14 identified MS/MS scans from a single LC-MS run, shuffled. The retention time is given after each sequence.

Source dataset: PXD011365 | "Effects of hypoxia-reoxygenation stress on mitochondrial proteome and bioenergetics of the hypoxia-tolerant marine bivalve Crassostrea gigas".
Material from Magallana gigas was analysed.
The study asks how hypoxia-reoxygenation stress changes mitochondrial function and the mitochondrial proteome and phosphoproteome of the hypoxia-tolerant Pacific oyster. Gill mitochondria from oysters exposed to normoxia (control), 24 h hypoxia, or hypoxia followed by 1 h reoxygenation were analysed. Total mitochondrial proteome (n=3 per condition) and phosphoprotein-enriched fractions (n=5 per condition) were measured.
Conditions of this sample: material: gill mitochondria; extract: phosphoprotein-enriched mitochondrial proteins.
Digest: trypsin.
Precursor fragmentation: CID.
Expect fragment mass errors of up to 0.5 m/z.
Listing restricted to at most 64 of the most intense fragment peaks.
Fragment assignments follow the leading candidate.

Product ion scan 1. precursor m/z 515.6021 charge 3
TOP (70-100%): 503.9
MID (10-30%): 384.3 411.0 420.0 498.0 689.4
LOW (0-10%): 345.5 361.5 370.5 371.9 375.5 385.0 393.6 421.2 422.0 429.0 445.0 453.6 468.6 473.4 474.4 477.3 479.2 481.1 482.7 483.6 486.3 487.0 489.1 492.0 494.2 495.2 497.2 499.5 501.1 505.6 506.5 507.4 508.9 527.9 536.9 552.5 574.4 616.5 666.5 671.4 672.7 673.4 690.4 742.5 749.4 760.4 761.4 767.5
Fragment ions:
y4	473.4
y5	574.4
y6	689.4
y7	760.4
y11(2+)	616.5
b8(2+)	429.0
b7-H2O	767.5
b7-H2O(2+)	384.3
b8-H2O(2+)	420.0
y4 isotope	474.4
y6 isotope	690.4
y7 isotope	761.4
Leading candidate: EALKQNTADTPQTK (prob. 99%)
Retention time: 13.4 min

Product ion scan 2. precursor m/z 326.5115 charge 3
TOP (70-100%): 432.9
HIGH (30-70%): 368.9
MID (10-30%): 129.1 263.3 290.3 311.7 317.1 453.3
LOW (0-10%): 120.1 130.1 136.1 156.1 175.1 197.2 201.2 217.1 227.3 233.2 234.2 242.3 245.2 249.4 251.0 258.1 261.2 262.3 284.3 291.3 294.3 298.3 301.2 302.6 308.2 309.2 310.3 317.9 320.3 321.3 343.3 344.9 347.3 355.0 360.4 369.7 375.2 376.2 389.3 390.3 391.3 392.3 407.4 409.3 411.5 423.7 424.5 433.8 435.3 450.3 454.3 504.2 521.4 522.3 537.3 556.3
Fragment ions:
y1	175.1
y2	290.3
y3	453.3
y4(2+)	320.3
y5(2+)	368.9
y6(2+)	432.9
b2	242.3
b4(2+)	263.3
y3 isotope	454.3
Leading candidate: LKPWYDR (prob. 99%)
Retention time: 47.6 min

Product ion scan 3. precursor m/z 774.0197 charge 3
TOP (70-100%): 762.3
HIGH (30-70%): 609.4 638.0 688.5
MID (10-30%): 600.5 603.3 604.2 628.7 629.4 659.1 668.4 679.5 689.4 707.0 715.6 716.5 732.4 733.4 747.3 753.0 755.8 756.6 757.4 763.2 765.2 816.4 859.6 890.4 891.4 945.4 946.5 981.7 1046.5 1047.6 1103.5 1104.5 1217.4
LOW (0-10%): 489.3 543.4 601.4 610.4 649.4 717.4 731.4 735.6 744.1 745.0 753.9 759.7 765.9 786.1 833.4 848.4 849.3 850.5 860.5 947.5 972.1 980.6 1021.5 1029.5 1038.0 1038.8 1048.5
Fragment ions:
y4	489.3
y5	603.3
y6	732.4
y7	833.4
y8	890.4
y11	1217.4
y11(2+)	609.4
y12(2+)	638.0
y13(2+)	688.5
y14(2+)	753.0
b7	816.4
b8	945.4
b9	1046.5
b10	1103.5
b16(2+)	859.6
b10-H2O(2+)	543.4
b12-H2O(2+)	649.4
b13-H2O(2+)	707.0
b19(2+) or y19-H2O(2+)	1038.0
y8 isotope	891.4
b8 isotope	946.5
b9 isotope	1047.6
b10 isotope	1104.5
Leading candidate: KVLTC[Carbamidomethyl]DVETGPDDGTENENAR (prob. 99%)
Retention time: 46.2 min

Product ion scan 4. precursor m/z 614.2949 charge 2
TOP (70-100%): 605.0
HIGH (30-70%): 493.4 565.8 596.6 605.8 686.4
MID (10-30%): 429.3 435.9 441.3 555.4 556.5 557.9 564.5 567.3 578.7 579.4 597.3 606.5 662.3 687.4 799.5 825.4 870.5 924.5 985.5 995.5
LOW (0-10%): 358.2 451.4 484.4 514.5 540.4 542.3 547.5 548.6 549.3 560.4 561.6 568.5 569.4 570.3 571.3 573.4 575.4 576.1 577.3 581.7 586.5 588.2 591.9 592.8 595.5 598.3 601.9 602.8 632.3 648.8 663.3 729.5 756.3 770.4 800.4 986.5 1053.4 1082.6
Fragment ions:
y3	441.3
y4	555.4
y5	686.4
y6	799.5
y7	870.5
y7(2+)	435.9
y8	985.5
y8(2+)	493.4
y9(2+)	557.9
b3	358.2
b4	429.3
b5	542.3
b8	924.5
b9	1053.4
b7-NH3	770.4
precursor-H2O(2+)	605.0
y5 isotope	687.4
y6 isotope	800.4
y8 isotope	986.5
Leading candidate: IEDALMNHER (prob. 99%)
Retention time: 39.1 min

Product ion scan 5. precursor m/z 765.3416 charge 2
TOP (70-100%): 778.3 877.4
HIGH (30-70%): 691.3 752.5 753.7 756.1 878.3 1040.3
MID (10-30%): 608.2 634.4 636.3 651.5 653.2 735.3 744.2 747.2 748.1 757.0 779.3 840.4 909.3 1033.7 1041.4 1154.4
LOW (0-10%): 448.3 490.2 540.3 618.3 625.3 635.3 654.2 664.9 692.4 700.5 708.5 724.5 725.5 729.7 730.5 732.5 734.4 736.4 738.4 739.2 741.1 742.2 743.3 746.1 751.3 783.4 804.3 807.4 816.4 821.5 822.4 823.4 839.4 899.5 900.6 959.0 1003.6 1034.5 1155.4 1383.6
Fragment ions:
y4	448.3
y7	691.3
y8	778.3
y9	877.4
y10	1040.3
y11	1154.4
b4	490.2
b5	653.2
b6	752.5
b7	839.4
b13	1383.6
b5-NH3	636.3
b6-H2O	734.4
b6-NH3	735.3
b7-H2O	821.5
b7-NH3	822.4
a6	724.5
y6 or y12(2+)	634.4
precursor-H2O(2+)	756.1
b5 isotope	654.2
y7 isotope	692.4
b6-NH3 isotope	736.4
y8 isotope	779.3
b7-NH3 isotope	823.4
y9 isotope	878.3
y10 isotope	1041.4
y11 isotope	1155.4
Leading candidate: FDLNYVSGGEDGEK (prob. 99%)
Retention time: 89.0 min

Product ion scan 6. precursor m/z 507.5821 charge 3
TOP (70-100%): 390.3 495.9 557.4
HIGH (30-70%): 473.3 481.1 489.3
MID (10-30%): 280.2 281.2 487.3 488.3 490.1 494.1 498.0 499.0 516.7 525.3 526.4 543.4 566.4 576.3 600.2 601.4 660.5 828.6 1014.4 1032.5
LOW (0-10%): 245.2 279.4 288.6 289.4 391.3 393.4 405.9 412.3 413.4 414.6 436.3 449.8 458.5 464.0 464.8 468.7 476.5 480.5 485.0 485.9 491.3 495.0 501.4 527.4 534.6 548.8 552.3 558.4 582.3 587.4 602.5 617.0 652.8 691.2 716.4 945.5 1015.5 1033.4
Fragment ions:
y3	390.3
y4	489.3
y4(2+)	245.2
y5	576.3
y6	691.2
b5	587.4
b6	716.4
b8	945.5
b9	1032.5
b9(2+)	516.7
b10(2+)	566.4
b11(2+)	617.0
b9-H2O	1014.4
b10-H2O(2+)	557.4
b8(2+) or b4	473.3
y3 isotope	391.3
b9 isotope	1033.4
Leading candidate: VPYLNENDSVTNR (prob. 99%)
Retention time: 65.6 min

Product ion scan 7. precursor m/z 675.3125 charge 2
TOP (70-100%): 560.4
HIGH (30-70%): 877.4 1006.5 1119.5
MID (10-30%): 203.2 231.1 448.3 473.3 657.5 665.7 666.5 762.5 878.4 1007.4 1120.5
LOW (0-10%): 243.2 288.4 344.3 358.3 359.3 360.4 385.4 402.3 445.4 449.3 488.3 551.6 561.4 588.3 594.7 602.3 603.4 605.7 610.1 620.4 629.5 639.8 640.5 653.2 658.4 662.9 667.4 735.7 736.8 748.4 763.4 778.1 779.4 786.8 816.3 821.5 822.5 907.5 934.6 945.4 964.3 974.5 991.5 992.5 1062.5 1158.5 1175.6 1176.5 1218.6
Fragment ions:
y3	359.3
y4	488.3
y5	602.3
y6	762.5
y7	877.4
y8	1006.5
y9	1119.5
y9(2+)	560.4
y10	1218.6
y10(2+)	610.1
b2	231.1
b3	344.3
b4	473.3
b5	588.3
b6	748.4
b8	991.5
b9	1062.5
b10	1175.6
b10-NH3	1158.5
a2	203.2
a4	445.4
precursor-H2O(2+)	666.5
y3 isotope	360.4
y5 isotope	603.4
y6 isotope	763.4
y7 isotope	878.4
b8 isotope	992.5
y8 isotope	1007.4
y9 isotope	1120.5
b10 isotope	1176.5
Leading candidate: MVIEDC[Carbamidomethyl]NEALR (prob. 99%)
Retention time: 63.0 min

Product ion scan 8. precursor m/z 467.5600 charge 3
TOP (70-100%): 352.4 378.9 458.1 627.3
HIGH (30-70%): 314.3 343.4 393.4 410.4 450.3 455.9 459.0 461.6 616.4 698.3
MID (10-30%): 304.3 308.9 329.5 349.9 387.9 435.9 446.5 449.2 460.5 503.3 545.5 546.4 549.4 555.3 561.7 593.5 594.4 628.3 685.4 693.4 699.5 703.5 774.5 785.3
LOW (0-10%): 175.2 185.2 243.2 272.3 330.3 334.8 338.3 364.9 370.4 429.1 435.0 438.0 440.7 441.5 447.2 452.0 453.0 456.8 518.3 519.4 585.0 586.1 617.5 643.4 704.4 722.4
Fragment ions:
y1	175.2
y2	304.3
y4	627.3
y4(2+)	314.3
y5	698.3
y5(2+)	349.9
y6	785.3
y6(2+)	393.4
y9(2+)	555.3
b4	503.3
b5	616.4
b5(2+)	308.9
b6	703.5
b6(2+)	352.4
b7	774.5
b7(2+)	387.9
b9(2+)	549.4
y3-NH3	447.2
b6-H2O	685.4
b7-H2O(2+)	378.9
precursor-H2O(3+)	461.6
b5 isotope	617.5
y4 isotope	628.3
y5 isotope	699.5
b6 isotope	704.4
Leading candidate: KYPNLSAYC[Carbamidomethyl]ER (prob. 99%)
Retention time: 48.7 min

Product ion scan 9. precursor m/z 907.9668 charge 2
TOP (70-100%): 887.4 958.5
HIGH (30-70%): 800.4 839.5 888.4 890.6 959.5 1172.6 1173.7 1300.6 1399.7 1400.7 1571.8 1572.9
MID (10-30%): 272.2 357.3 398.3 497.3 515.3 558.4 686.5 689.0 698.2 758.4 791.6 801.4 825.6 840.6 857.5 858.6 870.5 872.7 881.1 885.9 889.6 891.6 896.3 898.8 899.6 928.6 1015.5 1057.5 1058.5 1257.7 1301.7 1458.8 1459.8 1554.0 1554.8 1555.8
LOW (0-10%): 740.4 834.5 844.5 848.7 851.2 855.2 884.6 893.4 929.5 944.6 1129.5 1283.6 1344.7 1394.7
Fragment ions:
y3	357.3
y5	558.4
y6	686.5
y7	800.4
y8	887.4
y9	958.5
y10	1057.5
y11	1172.6
y12	1300.6
y13	1399.7
b5	515.3
b7	758.4
b8	857.5
b9	928.6
b10	1015.5
b11	1129.5
b12	1257.7
b13	1344.7
b15	1571.8
y12-NH3	1283.6
y15-H2O(2+)	791.6
b4-H2O	398.3
b5-H2O	497.3
b7-H2O	740.4
b8-H2O	839.5
b15-NH3	1554.8
precursor-H2O(2+)	898.8
y7 isotope	801.4
b8-H2O isotope	840.6
b8 isotope	858.6
y8 isotope	888.4
b9 isotope	929.5
y9 isotope	959.5
y10 isotope	1058.5
y11 isotope	1173.7
y12 isotope	1301.7
y13 isotope	1400.7
b15-NH3 isotope	1555.8
b15 isotope	1572.9
Leading candidate: SQTVVQDVASNQSNLPK (prob. 99%)
Retention time: 65.0 min

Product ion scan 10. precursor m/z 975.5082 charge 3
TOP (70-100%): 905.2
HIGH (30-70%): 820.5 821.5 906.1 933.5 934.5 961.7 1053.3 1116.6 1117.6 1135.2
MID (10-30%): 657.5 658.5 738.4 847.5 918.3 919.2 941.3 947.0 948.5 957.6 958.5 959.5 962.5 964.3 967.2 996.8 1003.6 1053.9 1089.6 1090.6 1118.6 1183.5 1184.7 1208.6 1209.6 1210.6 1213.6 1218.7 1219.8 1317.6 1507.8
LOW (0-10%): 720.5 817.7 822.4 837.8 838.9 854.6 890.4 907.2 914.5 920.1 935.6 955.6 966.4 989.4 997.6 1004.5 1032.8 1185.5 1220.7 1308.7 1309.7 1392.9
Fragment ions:
y7	657.5
y8	820.5
y9	933.5
y10	1032.8
y11	1089.6
y12	1218.7
y17(2+)	905.2
y18(2+)	961.7
y22(2+)	1184.7
b9	1003.6
b10	1116.6
b11	1213.6
b17(2+)	947.0
b18(2+)	996.8
b19(2+)	1053.3
y16-H2O(2+)	847.5
y7 isotope	658.5
y8 isotope	821.5
y9 isotope	934.5
b9 isotope	1004.5
y11 isotope	1090.6
y12 isotope	1219.8
Leading candidate: KLEDAPYSVIPYGC[Carbamidomethyl]IEGVIYPAGATLK (prob. 99%)
Retention time: 139.6 min

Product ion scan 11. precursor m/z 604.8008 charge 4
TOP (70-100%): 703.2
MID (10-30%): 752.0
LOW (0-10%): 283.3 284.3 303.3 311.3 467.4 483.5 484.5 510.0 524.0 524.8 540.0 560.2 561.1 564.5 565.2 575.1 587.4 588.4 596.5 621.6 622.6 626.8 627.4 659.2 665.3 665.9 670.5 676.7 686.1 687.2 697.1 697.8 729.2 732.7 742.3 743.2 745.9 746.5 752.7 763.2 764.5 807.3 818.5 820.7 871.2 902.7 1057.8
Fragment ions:
y8(2+)	483.5
y9(2+)	540.0
y10(2+)	621.6
y11(2+)	686.1
y16(3+)	665.3
y17(3+)	703.2
y18(3+)	752.0
b2	311.3
y17-H2O(3+)	697.1
a2	283.3
Leading candidate: YFLDHQELEYLFSEALDKR (prob. 99%)
Retention time: 155.1 min

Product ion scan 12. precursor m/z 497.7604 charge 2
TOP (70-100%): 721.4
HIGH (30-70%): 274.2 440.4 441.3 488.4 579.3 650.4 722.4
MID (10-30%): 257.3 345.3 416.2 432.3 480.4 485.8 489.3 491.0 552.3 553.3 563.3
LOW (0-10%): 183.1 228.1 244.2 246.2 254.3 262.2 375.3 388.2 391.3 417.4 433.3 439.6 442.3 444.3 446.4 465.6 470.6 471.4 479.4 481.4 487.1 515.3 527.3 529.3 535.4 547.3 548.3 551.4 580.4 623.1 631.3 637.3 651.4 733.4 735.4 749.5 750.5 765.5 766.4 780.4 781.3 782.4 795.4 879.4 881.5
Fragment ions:
y2	262.2
y3	375.3
y4	432.3
y5	579.3
y6	650.4
y7	721.4
y8	881.5
b2	274.2
b3	345.3
b4	416.2
b5	563.3
b7	733.4
y2-H2O	244.2
a2	246.2
a4	388.2
precursor-H2O(2+)	488.4
b4 isotope	417.4
y4 isotope	433.3
y5 isotope	580.4
y6 isotope	651.4
y7 isotope	722.4
Leading candidate: LC[Carbamidomethyl]AAFGISR (prob. 99%)
Retention time: 65.6 min

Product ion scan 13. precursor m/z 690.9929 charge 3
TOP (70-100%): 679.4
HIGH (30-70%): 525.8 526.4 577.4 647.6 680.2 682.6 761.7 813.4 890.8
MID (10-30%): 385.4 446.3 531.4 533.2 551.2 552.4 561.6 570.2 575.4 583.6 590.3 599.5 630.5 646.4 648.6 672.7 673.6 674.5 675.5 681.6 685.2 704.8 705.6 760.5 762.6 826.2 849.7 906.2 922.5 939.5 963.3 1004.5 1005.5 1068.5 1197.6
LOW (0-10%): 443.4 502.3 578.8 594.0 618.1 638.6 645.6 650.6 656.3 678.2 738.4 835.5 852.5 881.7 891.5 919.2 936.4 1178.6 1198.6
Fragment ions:
y5	531.4
y6	646.4
y9(2+)	525.8
y10(2+)	583.6
y11(2+)	647.6
y13(2+)	761.7
y15(2+)	890.8
b4-NH3	533.2
y14(2+) or b13-H2O(2+)	826.2
b16(2+) or y16-H2O(2+)	963.3
precursor-H2O(3+)	685.2
Leading candidate: QYEEIDKDFEQDKANAK (prob. 99%)
Retention time: 57.0 min

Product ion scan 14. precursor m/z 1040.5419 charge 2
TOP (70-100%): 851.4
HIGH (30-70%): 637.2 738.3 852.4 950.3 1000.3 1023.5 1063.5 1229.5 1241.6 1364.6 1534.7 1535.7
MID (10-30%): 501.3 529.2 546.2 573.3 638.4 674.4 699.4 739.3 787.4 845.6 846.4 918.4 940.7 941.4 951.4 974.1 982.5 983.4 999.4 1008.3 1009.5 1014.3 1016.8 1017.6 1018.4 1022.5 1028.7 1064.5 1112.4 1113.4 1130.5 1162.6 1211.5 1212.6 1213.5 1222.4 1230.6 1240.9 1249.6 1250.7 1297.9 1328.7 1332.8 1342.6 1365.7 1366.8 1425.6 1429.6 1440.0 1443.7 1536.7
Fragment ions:
y6	637.2
y7	738.3
y8	851.4
y9	950.3
y10	1063.5
y11	1162.6
y12	1249.6
y13	1364.6
y15	1534.7
b5	546.2
b9	918.4
b11	1130.5
b12	1229.5
b13	1342.6
b14	1443.7
b5-NH3	529.2
b7-NH3	699.4
b10-H2O	999.4
b11-NH3	1113.4
b12-H2O	1211.5
b12-NH3	1212.6
b14-H2O	1425.6
y6 isotope	638.4
y7 isotope	739.3
y8 isotope	852.4
y9 isotope	951.4
y10 isotope	1064.5
b12-NH3 isotope	1213.5
b12 isotope	1230.6
y12 isotope	1250.7
y13 isotope	1365.7
y15 isotope	1535.7
Leading candidate: FANNVGIDSVLVLTGANTM[Oxidation]K (prob. 99%)
Retention time: 127.3 min